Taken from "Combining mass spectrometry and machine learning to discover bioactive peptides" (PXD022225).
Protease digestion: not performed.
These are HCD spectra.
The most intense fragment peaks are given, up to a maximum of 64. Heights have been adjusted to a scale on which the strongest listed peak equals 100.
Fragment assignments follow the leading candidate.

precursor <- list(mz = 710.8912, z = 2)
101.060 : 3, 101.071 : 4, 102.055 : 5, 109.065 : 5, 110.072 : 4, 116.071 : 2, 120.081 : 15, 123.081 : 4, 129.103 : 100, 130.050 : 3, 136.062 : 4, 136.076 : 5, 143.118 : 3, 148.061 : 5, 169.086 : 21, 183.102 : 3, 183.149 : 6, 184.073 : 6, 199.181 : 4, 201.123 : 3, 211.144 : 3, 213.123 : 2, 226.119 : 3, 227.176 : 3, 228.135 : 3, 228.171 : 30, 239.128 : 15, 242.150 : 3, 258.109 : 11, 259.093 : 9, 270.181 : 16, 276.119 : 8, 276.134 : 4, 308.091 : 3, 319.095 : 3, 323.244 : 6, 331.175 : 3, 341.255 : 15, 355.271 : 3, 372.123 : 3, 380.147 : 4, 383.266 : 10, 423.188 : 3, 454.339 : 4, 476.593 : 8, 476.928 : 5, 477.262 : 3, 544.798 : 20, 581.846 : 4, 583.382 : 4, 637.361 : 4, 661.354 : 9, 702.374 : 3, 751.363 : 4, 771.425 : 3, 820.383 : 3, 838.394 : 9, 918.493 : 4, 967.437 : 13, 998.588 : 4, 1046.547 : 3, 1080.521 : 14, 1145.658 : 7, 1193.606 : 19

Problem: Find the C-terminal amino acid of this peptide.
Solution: Glutamate (E)

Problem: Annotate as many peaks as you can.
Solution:
  228.171 b2
  1193.606 y10
  341.255 b3
  120.081 imm. F
  1080.521 y9
  967.437 y8
  258.109 y2-H2O
  259.093 y2-NH3
  661.354 y11++
  838.394 y7
  276.119 y2
  1145.658 b10
  323.244 b3-H2O
  148.061 y1
  102.055 imm. E
  637.361 b11++
  454.339 b4
  583.382 b5
  751.363 y6
  998.588 b9
  101.071 imm. Q
  130.050 y1-H2O
  355.271 int KLI
  702.374 parent-NH3++
  423.188 y3
  820.383 y7-H2O
  211.144 b2-NH3

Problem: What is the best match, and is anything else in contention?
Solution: VKLIESKEAFQE (confident, 99%)

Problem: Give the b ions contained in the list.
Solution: b2, b3, b4, b5, b9, b10 and b11.

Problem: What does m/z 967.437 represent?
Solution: The peak at m/z 967.437 is the ion y8, which here means the last 8 residues (ESKEAFQE), charge 1+.

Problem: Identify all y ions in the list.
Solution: y1, y2, y3, y6, y7, y8, y9, y10 and y11.